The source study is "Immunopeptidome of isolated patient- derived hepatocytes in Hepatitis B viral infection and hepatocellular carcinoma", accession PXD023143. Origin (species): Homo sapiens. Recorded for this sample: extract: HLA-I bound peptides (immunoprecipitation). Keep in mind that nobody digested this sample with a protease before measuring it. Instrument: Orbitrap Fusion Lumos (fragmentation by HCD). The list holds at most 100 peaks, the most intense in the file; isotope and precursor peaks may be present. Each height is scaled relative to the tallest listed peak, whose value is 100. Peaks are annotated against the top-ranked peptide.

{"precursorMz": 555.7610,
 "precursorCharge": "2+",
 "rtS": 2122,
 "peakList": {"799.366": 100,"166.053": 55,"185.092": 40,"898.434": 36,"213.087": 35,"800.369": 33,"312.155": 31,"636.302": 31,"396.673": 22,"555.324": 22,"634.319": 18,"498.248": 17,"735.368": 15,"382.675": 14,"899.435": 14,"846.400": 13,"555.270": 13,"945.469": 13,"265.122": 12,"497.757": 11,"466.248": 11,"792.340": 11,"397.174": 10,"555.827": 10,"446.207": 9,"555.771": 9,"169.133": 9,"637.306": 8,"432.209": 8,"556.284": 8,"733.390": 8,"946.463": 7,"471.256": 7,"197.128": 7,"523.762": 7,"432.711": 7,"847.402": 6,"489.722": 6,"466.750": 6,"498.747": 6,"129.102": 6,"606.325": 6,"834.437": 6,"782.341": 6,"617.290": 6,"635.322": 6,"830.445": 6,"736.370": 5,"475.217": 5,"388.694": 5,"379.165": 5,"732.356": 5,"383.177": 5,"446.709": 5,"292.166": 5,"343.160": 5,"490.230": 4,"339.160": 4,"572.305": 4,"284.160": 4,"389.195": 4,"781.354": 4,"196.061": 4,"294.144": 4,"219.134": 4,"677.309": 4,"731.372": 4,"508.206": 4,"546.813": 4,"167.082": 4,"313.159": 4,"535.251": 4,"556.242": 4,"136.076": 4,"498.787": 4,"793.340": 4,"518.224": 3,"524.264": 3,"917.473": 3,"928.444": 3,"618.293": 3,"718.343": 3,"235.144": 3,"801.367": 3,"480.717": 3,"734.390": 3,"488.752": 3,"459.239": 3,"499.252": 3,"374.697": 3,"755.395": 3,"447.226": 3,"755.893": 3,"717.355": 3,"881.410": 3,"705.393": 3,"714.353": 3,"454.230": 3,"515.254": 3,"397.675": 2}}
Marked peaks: 136.076 (Imm-Y); 166.053 (y1); 169.133 (internal-PV-CO); 185.092 (a2); 197.128 (internal-PV); 213.087 (b2); 265.122 (y2); 284.160 (a3); 292.166 (internal-YK); 294.144 (b3-H2O); 312.155 (b3); 313.159 (b3 iso1); 343.160 (internal-ENV); 379.165 (y3); 447.226 (a4); 466.248 (y8-CH4SO(2+)); 466.750 (y8-CH4SO(2+) iso1); 471.256 (internal-KENV); 475.217 (b4); 498.248 (y8(2+)); 498.747 (y8(2+) iso1); 499.252 (y8(2+) iso2); 508.206 (y4); 523.762 (prec-CH4SO(2+)); 524.264 (prec-CH4SO(2+) iso1); 535.251 (internal-YKEN); 572.305 (y5-CH4SO); 636.302 (y5); 637.306 (y5 iso1); 714.353 (b6-H2O); 731.372 (internal-PVYKEN); 732.356 (b6); 735.368 (y6-CH4SO); 736.370 (y6-CH4SO iso1); 781.354 (y6-H2O); 782.341 (y6-NH3); 799.366 (y6); 800.369 (y6 iso1); 801.367 (y6 iso2); 834.437 (y7-CH4SO); 846.400 (b7); 847.402 (b7 iso1); 881.410 (y7-NH3); 898.434 (y7); 899.435 (y7 iso1); 917.473 (a8); 928.444 (b8-NH3); 945.469 (b8)
Best hit: DPVYKENVM[Oxidation]
Estimated confidence: secure, 99%
Other candidates: n/a
Molecular formula: C48H75N11O17S
Monoisotopic mass: 1109.5063 Da
Mass error: +1.0 ppm
Explained intensity: 65%
Backbone bonds with an ion: 8 of 8
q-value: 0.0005
Observed mass: 1109.507 Da